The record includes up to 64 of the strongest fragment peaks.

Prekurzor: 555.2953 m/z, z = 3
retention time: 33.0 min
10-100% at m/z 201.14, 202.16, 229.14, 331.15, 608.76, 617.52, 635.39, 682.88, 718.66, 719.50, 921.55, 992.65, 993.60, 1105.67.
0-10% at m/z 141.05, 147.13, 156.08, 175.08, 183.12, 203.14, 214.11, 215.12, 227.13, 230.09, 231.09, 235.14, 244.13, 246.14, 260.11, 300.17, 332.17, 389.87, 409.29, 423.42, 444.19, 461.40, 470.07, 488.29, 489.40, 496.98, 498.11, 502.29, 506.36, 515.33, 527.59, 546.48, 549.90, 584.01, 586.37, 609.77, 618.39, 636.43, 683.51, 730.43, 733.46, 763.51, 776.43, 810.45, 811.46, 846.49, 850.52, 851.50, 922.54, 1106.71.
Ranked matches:
1. DIAMQIAASKPEYVK (0.98)
Molecular formula: C74H122N18O23S; Precursor error: -0.6 ppm; Explained intensity: 62%; Backbone bonds with an ion: 12 of 14; Species: Ruminiclostridium cellulolyticum; Measured neutral mass: 1662.864 Da
Labelled peaks: 147.13 = y1 | 246.14 = y2 | 409.29 = y3 | 635.39 = y5 | 763.51 = y6 | 850.52 = y7 | 921.55 = y8 | 461.40 = y8++ | 992.65 = y9 | 496.98 = y9++ | 1105.67 = y10 | 617.52 = y11++ | 682.88 = y12++ | 718.66 = y13++ | 229.14 = b2 | 300.17 = b3 | 515.33 = b10++ | 201.14 = a2 | 636.43 = y5 M+1 | 851.50 = y7 M+1 | 922.54 = y8 M+1 | 993.60 = y9 M+1 | 1106.71 = y10 M+1

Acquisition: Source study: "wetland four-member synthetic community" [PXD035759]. Cell pellets lysed in SDS/DTT buffer at 60 °C, TCA/acetone precipitation, filter-aided sample preparation with Trypsin/LysC digestion; 2D-LC-MS/MS, label-free, on an Orbitrap instrument. Sample details: organism: Ruminiclostridium cellulolyticum + Desulfovibrio vulgaris + Methanospirillum hungatei + Methanosaeta concilii; strain: H10 + Hildenborough + JF-1 + GP6; material: cells (quad-culture cell pellet); medium: modified VM medium with 10 g/L cellulose. Digest: trypsin. Data were collected with HCD fragmentation on LTQ Orbitrap Elite. Fragment masses are of low resolution, good to about 0.5 m/z.